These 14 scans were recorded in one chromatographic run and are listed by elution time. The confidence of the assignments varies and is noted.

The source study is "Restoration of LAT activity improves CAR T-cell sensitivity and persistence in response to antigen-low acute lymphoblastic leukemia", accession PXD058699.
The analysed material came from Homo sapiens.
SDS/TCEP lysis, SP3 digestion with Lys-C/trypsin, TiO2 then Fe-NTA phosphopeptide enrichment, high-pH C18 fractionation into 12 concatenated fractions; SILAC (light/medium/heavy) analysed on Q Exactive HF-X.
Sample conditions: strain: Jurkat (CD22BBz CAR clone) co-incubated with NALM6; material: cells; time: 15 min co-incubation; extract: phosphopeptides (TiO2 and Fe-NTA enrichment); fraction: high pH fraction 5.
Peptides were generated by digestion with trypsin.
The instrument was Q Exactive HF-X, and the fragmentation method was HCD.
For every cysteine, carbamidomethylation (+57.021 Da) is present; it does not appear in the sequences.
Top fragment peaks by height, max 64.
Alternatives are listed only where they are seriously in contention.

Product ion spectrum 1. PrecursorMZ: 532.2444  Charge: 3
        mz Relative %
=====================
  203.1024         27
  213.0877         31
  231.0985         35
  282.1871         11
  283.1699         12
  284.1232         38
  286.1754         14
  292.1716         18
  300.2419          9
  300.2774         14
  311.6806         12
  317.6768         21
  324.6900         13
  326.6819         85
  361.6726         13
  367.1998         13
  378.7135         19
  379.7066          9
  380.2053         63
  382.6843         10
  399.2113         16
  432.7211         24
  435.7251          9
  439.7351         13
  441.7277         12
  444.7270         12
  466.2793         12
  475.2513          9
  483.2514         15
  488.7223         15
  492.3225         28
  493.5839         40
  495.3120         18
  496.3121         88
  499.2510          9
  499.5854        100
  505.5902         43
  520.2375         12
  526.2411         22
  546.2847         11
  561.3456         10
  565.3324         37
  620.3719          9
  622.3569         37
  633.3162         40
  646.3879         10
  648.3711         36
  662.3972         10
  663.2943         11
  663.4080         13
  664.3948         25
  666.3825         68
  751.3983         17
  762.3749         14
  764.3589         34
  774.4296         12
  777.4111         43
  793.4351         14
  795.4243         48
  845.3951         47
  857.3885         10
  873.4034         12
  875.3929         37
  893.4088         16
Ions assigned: 399.2113 = y3 +SMR[+6.0201], 546.2847 = y4 +F, 633.3162 = y5 +S, 845.3951 = y7 +PD, 292.1716 = b2 +ER[+6.0201], 565.3324 = b4-H2O, 283.1699 = b4-H2O++, 326.6819 = b5-H3PO4++, 432.7211 = b7-H3PO4++, 499.5854 = prec-H3PO4+++, 526.2411 = prec-H2O+++
Proposed sequence: ER[+6.0201]ER[+6.0201]S[+79.9663]PDSFSMR[+6.0201]
Match probability: 80%
Other possibilities: none of these (prob. 20%)

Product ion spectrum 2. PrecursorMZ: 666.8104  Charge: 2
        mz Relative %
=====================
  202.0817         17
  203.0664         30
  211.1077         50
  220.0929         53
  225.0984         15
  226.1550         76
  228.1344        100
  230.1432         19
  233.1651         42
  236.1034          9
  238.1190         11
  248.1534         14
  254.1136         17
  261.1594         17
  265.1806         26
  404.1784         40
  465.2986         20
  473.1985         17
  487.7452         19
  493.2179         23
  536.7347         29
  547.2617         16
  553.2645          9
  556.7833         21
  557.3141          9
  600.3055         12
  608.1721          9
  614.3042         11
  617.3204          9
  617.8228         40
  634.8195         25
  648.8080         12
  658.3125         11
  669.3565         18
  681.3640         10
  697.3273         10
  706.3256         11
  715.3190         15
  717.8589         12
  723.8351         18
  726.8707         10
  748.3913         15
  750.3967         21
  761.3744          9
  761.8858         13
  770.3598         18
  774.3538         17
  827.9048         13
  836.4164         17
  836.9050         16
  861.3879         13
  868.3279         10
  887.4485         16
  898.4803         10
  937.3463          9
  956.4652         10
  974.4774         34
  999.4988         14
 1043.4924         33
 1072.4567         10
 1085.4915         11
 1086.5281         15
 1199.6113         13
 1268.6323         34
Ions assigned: 265.1806 = y2 +NK[+4.0251], 465.2986 = y4 +SL, 681.3640 = y6 +TD, 493.2179 = y8++ +HS[+79.9663], 1072.4567 = y9 +S, 536.7347 = y9++, 261.1594 = b2 +FL, 868.3279 = b7, 248.1534 = y2-NH3, 750.3967 = y7-H3PO4, 887.4485 = y8-H3PO4, 974.4774 = y9-H3PO4, 487.7452 = y9-H3PO4++, 937.3463 = b8-H2O, 233.1651 = a2, 617.8228 = prec-H3PO4++
Proposed sequence: FLSHS[+79.9663]TDSLNK[+4.0251]
Match probability: 95%
Formula: C54H82[2H]4N15O22P; Monoisotopic mass: 1331.6061 Da; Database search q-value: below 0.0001

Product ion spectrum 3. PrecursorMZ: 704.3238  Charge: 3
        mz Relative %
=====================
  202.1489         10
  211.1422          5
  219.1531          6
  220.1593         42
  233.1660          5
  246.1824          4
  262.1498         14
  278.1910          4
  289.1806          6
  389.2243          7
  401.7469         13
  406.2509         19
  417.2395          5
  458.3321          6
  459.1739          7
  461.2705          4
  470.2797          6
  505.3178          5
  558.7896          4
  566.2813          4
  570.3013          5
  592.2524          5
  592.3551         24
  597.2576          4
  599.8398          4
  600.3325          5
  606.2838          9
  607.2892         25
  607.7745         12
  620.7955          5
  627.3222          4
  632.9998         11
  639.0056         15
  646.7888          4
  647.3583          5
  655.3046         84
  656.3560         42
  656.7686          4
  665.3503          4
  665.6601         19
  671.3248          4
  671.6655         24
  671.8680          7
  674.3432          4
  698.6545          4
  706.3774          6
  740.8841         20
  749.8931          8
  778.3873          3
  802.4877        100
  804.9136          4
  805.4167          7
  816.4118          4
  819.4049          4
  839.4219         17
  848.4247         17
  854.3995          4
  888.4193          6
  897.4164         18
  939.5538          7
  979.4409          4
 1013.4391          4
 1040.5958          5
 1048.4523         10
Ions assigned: 406.2509 = y4, 505.3178 = y5 +V, 592.3551 = y6 +S, 802.4877 = y8 +PI, 401.7469 = y8++, 939.5538 = y9 +H, 470.2797 = y9++, 1040.5958 = y10 +T, 599.8398 = y12++ +SA, 671.8680 = y14++ +GS, 220.1593 = b2 +SK[+4.0251], 389.2243 = y4-NH3, 461.2705 = y9-H2O++, 706.3774 = y15-H3PO4++, 749.8931 = y16-H3PO4++, 854.3995 = y17-NH3++, 897.4164 = y18-H3PO4++, 202.1489 = b2-H2O, 289.1806 = b3-H3PO4, 417.2395 = b4-H3PO4, 671.6655 = prec-H3PO4+++, 698.6545 = prec-NH3+++, 211.1422 = int. PI
Proposed sequence: SK[+4.0251]S[+79.9663]QSS[+79.9663]GSSATHPISVPGAR[+6.0201]
Match probability: 65%
Other possibilities: SK[+4.0251]S[+79.9663]QS[+79.9663]SGSSATHPISVPGAR[+6.0201] (prob. 10%); SK[+4.0251]S[+79.9663]QSSGS[+79.9663]SATHPISVPGAR[+6.0201] (prob. 10%)
The site of the modification is ambiguous.

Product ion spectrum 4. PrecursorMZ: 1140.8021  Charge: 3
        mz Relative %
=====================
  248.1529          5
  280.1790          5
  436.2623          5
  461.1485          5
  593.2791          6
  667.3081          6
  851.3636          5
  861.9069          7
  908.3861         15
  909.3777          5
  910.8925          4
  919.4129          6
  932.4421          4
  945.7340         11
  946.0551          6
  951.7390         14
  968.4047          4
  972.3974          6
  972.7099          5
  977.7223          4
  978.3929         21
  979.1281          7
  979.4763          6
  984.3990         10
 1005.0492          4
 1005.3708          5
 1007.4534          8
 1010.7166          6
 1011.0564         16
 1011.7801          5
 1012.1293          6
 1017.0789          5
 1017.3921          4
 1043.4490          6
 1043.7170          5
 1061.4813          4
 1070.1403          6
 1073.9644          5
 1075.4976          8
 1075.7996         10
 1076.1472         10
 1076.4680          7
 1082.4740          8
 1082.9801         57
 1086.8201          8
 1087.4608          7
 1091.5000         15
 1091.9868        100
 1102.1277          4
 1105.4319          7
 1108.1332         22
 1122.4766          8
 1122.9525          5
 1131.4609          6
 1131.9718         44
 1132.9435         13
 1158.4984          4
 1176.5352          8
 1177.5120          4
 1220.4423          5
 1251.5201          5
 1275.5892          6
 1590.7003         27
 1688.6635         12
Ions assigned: 593.2791 = b9++, 851.3636 = b13++, 908.3861 = b14++ +N, 1131.4609 = b18++, 1176.5352 = y10-H3PO4, 1122.9525 = b18-NH3++, 1108.1332 = prec-H3PO4+++
Proposed sequence: HEEQQR[+6.0201]ELEEEEENSDEDELDS[+79.9663]HTM[+15.9949]VK[+4.0251]
Match probability: 25%
Other possibilities: HEEQQR[+6.0201]ELEEEEENSDEDELDSHT[+79.9663]M[+15.9949]VK[+4.0251] (prob. 10%); none of these (prob. 65%)
The site of the modification is ambiguous.

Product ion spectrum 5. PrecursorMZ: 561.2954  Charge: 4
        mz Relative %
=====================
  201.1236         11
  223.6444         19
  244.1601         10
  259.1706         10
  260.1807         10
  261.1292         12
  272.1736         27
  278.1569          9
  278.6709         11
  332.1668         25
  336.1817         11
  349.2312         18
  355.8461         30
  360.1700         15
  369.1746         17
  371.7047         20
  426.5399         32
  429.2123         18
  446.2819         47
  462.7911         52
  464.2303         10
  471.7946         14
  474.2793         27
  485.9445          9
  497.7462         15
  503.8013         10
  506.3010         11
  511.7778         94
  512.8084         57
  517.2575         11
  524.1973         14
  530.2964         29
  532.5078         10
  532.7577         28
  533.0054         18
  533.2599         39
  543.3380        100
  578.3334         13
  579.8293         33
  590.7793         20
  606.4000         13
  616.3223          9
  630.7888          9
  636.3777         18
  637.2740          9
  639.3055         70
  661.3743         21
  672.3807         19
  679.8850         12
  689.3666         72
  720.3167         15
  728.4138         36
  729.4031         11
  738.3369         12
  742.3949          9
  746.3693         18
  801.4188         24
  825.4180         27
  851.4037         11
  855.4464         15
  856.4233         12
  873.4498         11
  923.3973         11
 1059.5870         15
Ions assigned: 349.2312 = y3 +PAR[+6.0201], 446.2819 = y4 +P, 223.6444 = y4++, 543.3380 = y5 +P, 272.1736 = y5++, 672.3807 = y6 +E, 801.4188 = y7 +E, 278.1569 = b2 +DR[+6.0201], 474.2793 = b4 +PV, 689.3666 = b6 +SQ, 873.4498 = b8 +PS, 1059.5870 = y10-H3PO4, 530.2964 = y10-H3PO4++, 579.8293 = y11-H3PO4++, 636.3777 = y12-H3PO4++, 679.8850 = y13-H3PO4++, 728.4138 = y14-H3PO4++, 261.1292 = b2-NH3, 336.1817 = b6-H2O++, 855.4464 = b8-H2O, 856.4233 = b8-NH3, 661.3743 = a6
Proposed sequence: DR[+6.0201]PVSQPSLVGS[+79.9663]K[+4.0251]EEPPPAR[+6.0201]
Match probability: 99%
Formula: C80[13C]12H149[2H]4N28O34P; Monoisotopic mass: 2241.1495 Da; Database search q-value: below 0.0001

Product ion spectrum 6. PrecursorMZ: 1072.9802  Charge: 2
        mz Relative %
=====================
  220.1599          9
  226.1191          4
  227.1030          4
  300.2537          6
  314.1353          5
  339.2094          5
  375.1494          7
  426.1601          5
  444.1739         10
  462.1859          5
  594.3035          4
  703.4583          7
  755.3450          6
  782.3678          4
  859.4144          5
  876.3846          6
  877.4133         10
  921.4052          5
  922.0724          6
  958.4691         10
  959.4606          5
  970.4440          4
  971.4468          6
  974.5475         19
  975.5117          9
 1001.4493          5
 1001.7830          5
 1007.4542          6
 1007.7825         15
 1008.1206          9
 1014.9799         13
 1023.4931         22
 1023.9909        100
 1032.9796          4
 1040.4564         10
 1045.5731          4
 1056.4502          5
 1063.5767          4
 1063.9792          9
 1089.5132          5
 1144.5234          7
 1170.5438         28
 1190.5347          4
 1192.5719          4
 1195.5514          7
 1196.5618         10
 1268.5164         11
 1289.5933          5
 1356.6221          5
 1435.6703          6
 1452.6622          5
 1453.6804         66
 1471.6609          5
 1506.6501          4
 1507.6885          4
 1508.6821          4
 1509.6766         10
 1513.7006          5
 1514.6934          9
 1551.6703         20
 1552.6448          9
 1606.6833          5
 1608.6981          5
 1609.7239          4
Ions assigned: 339.2094 = y3 +ASR[+6.0201], 1056.4502 = y10, 1268.5164 = y12 +PD, 1551.6703 = y14 +PW, 375.1494 = b4, 462.1859 = b5 +S, 594.3035 = b6 +K[+4.0251], 1089.5132 = b10, 958.4691 = y10-H3PO4, 1170.5438 = y12-H3PO4, 1356.6221 = y13-H3PO4, 1453.6804 = y14-H3PO4, 444.1739 = b5-H2O, 859.4144 = b8-H2O, 1023.9909 = prec-H3PO4++, 1063.9792 = prec-H2O++, 220.1599 = int. SK[+4.0251]
Proposed sequence: ASESSK[+4.0251]PWPDATYGTGS[+79.9663]ASR[+6.0201]
Match probability: 45%
Other possibilities: ASESSK[+4.0251]PWPDAT[+79.9663]YGTGSASR[+6.0201] (prob. 25%); ASESSK[+4.0251]PWPDATYGT[+79.9663]GSASR[+6.0201] (prob. 20%); none of these (prob. 10%)
The site of the modification is ambiguous.

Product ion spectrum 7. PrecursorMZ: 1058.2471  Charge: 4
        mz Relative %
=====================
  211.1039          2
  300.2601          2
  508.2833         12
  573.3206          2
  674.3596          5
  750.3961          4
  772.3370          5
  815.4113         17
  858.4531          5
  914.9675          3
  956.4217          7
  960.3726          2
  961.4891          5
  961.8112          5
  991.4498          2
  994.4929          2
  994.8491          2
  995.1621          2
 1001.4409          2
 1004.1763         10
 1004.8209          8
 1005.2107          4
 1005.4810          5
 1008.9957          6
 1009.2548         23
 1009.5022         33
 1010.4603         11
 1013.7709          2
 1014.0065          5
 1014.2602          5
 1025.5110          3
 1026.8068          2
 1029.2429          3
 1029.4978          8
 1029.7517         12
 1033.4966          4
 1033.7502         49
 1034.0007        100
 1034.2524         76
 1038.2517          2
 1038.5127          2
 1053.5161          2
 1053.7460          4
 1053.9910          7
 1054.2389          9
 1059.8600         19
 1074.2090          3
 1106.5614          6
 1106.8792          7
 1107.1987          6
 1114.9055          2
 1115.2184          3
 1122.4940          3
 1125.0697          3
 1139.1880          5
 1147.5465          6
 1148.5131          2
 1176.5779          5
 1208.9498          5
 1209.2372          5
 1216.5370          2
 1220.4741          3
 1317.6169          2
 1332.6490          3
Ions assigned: 508.2833 = y4, 772.3370 = y6 +PS[+79.9663], 956.4217 = y8 +PS, 1220.4741 = y10 +PS[+79.9663], 1139.1880 = y30+++, 815.4113 = b7, 573.3206 = b10++ +PAR[+6.0201], 750.3961 = b13++ +PQE, 914.9675 = b16++ +PTM, 1125.0697 = b20++, 961.4891 = b26+++, 1004.1763 = b27+++ +Q, 674.3596 = y6-H3PO4, 858.4531 = y8-H3PO4, 1122.4940 = y10-H3PO4, 1033.7502 = prec-H3PO4++++, 1053.7460 = prec-H2O++++, 1053.9910 = prec-NH3++++, 1034.0007 = prec-H3PO4++++ isotope, 1034.2524 = prec-H3PO4++++ 2nd isotope, 1054.2389 = prec-NH3++++ isotope
Proposed sequence: SPR[+6.0201]PQQDPAR[+6.0201]PQEPTMPPPETPSEGR[+6.0201]QPS[+79.9663]PSPS[+79.9663]PTER[+6.0201]
Match probability: 80%
Other possibilities: none of these (prob. 20%)

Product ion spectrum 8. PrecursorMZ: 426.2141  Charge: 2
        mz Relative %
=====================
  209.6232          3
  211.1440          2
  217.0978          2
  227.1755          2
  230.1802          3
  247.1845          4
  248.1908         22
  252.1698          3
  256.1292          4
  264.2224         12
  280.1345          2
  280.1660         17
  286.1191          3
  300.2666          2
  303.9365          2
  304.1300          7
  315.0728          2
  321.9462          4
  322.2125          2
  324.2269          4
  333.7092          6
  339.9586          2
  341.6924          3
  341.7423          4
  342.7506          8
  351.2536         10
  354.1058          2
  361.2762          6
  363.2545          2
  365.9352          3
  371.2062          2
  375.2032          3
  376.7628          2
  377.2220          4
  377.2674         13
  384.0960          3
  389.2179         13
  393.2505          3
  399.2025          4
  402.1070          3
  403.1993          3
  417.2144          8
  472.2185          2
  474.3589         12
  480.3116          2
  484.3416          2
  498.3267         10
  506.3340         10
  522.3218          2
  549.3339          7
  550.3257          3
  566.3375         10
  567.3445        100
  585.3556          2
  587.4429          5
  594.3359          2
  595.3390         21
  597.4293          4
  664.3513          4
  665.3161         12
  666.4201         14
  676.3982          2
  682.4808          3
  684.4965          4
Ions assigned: 264.2224 = y2 +LK[+4.0251], 351.2536 = y3 +S, 498.3267 = y4 +F, 665.3161 = y5 +S[+79.9663], 354.1058 = b3 +SVS[+79.9663], 480.3116 = y4-H2O, 567.3445 = y5-H3PO4, 666.4201 = y6-H3PO4, 333.7092 = y6-H3PO4++, 256.1292 = b3-H3PO4, 403.1993 = b4-H3PO4, 377.2220 = prec-H3PO4++, 417.2144 = prec-H2O++, 315.0728 = int. S[+79.9663]F, 384.0960 = int. S[+79.9663]FS-H2O, 402.1070 = int. S[+79.9663]FS
Proposed sequence: SVS[+79.9663]FSLK[+4.0251]
Match probability: 98%
Formula: C35H55[2H]4N8O14P; Monoisotopic mass: 850.4139 Da; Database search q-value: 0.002

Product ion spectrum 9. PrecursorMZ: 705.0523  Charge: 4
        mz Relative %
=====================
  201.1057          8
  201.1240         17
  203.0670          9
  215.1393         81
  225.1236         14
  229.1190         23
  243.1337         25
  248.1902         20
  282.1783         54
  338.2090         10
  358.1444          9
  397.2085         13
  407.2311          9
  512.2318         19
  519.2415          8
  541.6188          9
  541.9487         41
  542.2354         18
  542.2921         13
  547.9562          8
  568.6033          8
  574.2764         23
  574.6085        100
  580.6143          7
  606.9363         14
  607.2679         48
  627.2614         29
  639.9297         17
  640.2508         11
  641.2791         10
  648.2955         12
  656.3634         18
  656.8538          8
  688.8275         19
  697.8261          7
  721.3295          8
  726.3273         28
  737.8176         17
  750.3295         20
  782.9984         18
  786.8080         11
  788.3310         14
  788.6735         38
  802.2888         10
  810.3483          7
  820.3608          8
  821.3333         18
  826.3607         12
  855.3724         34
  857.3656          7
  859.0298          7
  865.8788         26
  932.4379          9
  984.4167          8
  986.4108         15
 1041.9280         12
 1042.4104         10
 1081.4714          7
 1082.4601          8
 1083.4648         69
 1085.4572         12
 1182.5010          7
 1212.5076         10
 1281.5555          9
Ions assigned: 282.1783 = y2 +MK[+4.0251], 397.2085 = y3 +D, 512.2318 = y4 +D, 627.2614 = y5 +D, 726.3273 = y6 +V, 855.3724 = y7 +E, 986.4108 = y8 +M, 1083.4648 = y9 +P, 542.2354 = y9++, 1212.5076 = y10 +E, 865.8788 = y14++, 782.9984 = y19+++, 821.3333 = y20+++ +D, 859.0298 = y21+++ +L, 243.1337 = b2 +EL, 1081.4714 = y18-H3PO4++, 1182.5010 = y20-H3PO4++, 225.1236 = b2-H2O, 338.2090 = b3-H2O, 215.1393 = a2, 201.1240 = int. LD-CO, 203.0670 = int. DS, 229.1190 = int. LD, 358.1444 = int. EPM, 648.2955 = int. PCK[+4.0251]EE
Proposed sequence: ELLDSDS[+79.9663]DK[+4.0251]PCK[+4.0251]EEPMEVDDDMK[+4.0251]
Match probability: 75%
Other possibilities: ELLDS[+79.9663]DSDK[+4.0251]PCK[+4.0251]EEPMEVDDDMK[+4.0251] (prob. 25%)
The site of the modification is ambiguous.

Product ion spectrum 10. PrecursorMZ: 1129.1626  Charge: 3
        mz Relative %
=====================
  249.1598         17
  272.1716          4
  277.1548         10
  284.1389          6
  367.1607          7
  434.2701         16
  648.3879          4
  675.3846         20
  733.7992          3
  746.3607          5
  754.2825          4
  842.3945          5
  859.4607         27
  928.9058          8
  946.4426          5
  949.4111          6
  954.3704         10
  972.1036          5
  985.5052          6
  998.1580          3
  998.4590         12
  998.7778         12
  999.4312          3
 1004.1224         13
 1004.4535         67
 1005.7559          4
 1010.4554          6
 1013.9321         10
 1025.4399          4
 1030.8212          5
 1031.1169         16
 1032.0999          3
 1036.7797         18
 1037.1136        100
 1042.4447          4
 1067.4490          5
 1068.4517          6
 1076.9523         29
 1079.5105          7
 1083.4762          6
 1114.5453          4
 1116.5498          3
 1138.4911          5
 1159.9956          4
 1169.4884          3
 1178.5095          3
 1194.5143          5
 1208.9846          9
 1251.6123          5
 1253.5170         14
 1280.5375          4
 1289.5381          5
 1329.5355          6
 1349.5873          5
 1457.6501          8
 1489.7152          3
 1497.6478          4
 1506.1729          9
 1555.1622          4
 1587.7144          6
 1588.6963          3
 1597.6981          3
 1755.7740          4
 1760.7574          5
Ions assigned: 434.2701 = y3 +PWK[+4.0251], 675.3846 = y6 +PGS, 859.4607 = y8 +PS, 1083.4762 = y10 +GS[+79.9663], 1349.5873 = y12 +HE, 928.9058 = y17++, 1178.5095 = y22++, 1555.1622 = y29++, 1037.1136 = y29+++, 277.1548 = b2 +LY, 1760.7574 = b17, 985.5052 = y10-H3PO4, 1114.5453 = y11-H3PO4, 1194.5143 = y11-H2O, 1251.6123 = y12-H3PO4, 1457.6501 = y28-H3PO4++, 1497.6478 = y28-H2O++, 1506.1729 = y29-H3PO4++, 1587.7144 = y30-H3PO4++, 249.1598 = a2, 367.1607 = int. PPGD
Proposed sequence: LYPPGDEEEAELADSSGLYHEGS[+79.9663]PSPGSPWK[+4.0251]
Match probability: 90%
Formula: C146H206[2H]4N35O56P; Monoisotopic mass: 3384.4649 Da; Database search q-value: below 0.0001

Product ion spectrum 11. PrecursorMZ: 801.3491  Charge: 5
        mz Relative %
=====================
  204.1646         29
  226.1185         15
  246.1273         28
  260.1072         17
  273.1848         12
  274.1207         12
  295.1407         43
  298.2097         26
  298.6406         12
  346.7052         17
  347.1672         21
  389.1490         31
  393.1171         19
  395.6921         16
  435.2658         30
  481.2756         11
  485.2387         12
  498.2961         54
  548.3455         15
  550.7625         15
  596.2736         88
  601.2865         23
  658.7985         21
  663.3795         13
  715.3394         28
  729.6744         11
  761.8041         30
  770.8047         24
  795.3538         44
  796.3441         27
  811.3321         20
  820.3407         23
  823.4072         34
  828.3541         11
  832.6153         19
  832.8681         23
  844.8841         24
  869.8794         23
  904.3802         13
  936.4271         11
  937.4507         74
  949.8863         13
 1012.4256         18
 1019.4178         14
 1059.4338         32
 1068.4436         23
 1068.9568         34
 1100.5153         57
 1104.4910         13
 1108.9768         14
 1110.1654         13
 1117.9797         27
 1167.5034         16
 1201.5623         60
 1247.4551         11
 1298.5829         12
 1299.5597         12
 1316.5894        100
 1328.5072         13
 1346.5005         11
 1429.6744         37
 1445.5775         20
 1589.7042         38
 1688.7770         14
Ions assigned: 298.2097 = y2 +FK[+4.0251], 435.2658 = y3 +H, 548.3455 = y4 +L, 663.3795 = y5 +D, 823.4072 = y6 +C, 937.4507 = y7 +N, 1100.5153 = y8 +Y, 550.7625 = y8++, 1201.5623 = y9 +T, 601.2865 = y9++, 1316.5894 = y10 +D, 658.7985 = y10++, 1429.6744 = y11 +L, 715.3394 = y11++, 1589.7042 = y12 +C, 795.3538 = y12++, 1688.7770 = y13 +V, 844.8841 = y13++, 828.3541 = y19+++, 204.1646 = b2 +AK[+4.0251], 596.2736 = b5 +S[+79.9663]PQ, 298.6406 = b5++, 347.1672 = b6++ +P, 395.6921 = b7++ +P, 1298.5829 = y10-H2O, 1299.5597 = y10-NH3, 273.1848 = b3-H3PO4, 498.2961 = b5-H3PO4, 346.7052 = b7-H3PO4++, 1059.4338 = b18-H3PO4++, 1108.9768 = b19-H3PO4++, 226.1185 = int. PQ, 246.1273 = int. CL-CO, 260.1072 = int. VC, 274.1207 = int. CL, 389.1490 = int. CLD, 393.1171 = int. S[+79.9663]PQ
Proposed sequence: AK[+4.0251]S[+79.9663]PQPPVEEEDEHFDDT[+79.9663]VVCLDTYNCDLHFK[+4.0251]
Match probability: 90%
Formula: C166H238[2H]8N42O65P2S2; Monoisotopic mass: 4001.6654 Da; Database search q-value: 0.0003

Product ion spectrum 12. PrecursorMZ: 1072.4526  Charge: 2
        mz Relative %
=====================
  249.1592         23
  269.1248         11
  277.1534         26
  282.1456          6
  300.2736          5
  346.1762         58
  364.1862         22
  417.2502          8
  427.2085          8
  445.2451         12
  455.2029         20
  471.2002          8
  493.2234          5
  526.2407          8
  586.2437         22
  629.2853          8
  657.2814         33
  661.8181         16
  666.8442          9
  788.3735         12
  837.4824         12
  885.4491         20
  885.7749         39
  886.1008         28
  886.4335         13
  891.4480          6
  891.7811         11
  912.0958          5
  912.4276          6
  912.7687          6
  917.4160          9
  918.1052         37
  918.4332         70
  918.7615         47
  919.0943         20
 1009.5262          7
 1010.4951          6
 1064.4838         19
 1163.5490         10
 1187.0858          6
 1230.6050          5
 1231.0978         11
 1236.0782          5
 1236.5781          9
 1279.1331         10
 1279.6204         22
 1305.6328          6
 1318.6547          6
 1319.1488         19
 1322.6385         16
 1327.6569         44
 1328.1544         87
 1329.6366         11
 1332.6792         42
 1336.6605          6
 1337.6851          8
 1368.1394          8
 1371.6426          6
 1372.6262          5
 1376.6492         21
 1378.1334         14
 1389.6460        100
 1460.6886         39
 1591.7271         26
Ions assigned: 788.3735 = y7, 917.4160 = y8 +E, 1064.4838 = y9 +F, 1163.5490 = y10 +V, 1389.6460 = y12 +PE, 1460.6886 = y13 +A, 1591.7271 = y14 +M, 1371.6426 = y12-H2O, 1372.6262 = y12-NH3, 269.1248 = b4-H3PO4, 455.2029 = b5-H3PO4, 586.2437 = b6-H3PO4, 657.2814 = b7-H3PO4
Proposed sequence: GS[+79.9663]AAWMAPEVFEGSNYSEK[+4.0251]
Match probability: 90%
Formula: C91H127[2H]4N22O34PS; Monoisotopic mass: 2142.8907 Da; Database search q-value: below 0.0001

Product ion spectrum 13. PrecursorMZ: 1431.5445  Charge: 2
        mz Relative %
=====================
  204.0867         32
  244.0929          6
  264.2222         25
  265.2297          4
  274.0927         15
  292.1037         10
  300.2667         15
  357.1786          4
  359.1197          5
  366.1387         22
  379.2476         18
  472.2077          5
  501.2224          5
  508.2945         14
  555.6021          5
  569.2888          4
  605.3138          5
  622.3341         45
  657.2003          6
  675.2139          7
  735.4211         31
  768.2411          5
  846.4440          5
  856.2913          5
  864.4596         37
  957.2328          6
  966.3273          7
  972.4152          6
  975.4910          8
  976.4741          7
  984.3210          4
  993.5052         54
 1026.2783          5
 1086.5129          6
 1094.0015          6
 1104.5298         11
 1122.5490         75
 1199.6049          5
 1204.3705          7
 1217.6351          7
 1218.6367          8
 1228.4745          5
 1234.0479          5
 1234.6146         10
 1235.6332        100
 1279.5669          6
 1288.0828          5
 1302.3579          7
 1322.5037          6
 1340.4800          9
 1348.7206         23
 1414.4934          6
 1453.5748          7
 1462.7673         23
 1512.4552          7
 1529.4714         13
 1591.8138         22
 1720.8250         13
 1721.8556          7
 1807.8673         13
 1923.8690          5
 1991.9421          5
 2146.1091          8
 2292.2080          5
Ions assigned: 264.2222 = y2 +IK[+4.0251], 379.2476 = y3 +D, 508.2945 = y4 +E, 622.3341 = y5 +N, 735.4211 = y6 +L, 864.4596 = y7 +E, 993.5052 = y8 +E, 1122.5490 = y9 +E, 1235.6332 = y10 +L, 1348.7206 = y11 +I, 1462.7673 = y12 +N, 1591.8138 = y13 +E, 1720.8250 = y14 +E, 1807.8673 = y15 +S, 605.3138 = y5-NH3, 846.4440 = y7-H2O, 975.4910 = y8-H2O, 976.4741 = y8-NH3, 1104.5298 = y9-H2O, 1217.6351 = y10-H2O, 1991.9421 = y17-H3PO4, 675.2139 = b7-H3PO4, 957.2328 = b9-H3PO4, 1302.3579 = b12-H3PO4, 1529.4714 = b14-H3PO4, 244.0929 = int. EN, 357.1786 = int. ENI, 359.1197 = int. NED, 472.2077 = int. LNED, 501.2224 = int. LEEE, 1218.6367 = y10-H2O isotope
Proposed sequence: DS[+79.9663]GEGSCS[+79.9663]DSEENILEEELNEDIK[+4.0251]
Match probability: 40%
Other possibilities: DSGEGS[+79.9663]CS[+79.9663]DSEENILEEELNEDIK[+4.0251] (prob. 40%); DS[+79.9663]GEGS[+79.9663]CSDSEENILEEELNEDIK[+4.0251] (prob. 15%)
The site of the modification is ambiguous.

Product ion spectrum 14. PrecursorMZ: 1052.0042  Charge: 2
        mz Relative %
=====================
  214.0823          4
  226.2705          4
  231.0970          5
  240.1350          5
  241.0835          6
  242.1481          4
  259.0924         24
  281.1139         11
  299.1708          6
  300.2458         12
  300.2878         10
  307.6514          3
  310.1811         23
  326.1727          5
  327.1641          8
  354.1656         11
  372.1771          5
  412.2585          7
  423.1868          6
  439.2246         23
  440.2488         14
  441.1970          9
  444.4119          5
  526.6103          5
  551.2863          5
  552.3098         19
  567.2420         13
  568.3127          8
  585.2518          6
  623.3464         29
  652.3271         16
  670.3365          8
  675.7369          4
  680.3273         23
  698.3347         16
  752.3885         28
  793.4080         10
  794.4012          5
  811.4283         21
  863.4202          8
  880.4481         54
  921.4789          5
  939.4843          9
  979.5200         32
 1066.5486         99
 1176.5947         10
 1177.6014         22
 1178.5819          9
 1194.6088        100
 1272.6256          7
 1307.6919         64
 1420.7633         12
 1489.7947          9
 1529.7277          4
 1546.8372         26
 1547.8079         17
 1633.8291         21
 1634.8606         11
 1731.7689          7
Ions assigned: 310.1811 = y2 +ER[+6.0201], 439.2246 = y3 +E, 552.3098 = y4 +L, 623.3464 = y5 +A, 752.3885 = y6 +E, 880.4481 = y7 +Q, 979.5200 = y8 +V, 1066.5486 = y9 +S, 1194.6088 = y10 +Q, 1307.6919 = y11 +L, 1420.7633 = y12 +L, 259.0924 = b2 +EE, 372.1771 = b3 +L, 863.4202 = y7-NH3, 1176.5947 = y10-H2O, 1489.7947 = y13-H3PO4, 241.0835 = b2-H2O, 354.1656 = b3-H2O, 441.1970 = b4-H2O, 585.2518 = b6-H3PO4, 698.3347 = b7-H3PO4, 811.4283 = b8-H3PO4, 939.4843 = b9-H3PO4, 231.0970 = a2, 242.1481 = int. LQ
Proposed sequence: EELSGS[+79.9663]LLQSVQEALEER[+6.0201]
Match probability: 90%
Other possibilities: EELS[+79.9663]GSLLQSVQEALEER[+6.0201] (prob. 5%)
The site of the modification is ambiguous.
Formula: C78[13C]6H142N23O37P; Monoisotopic mass: 2101.9876 Da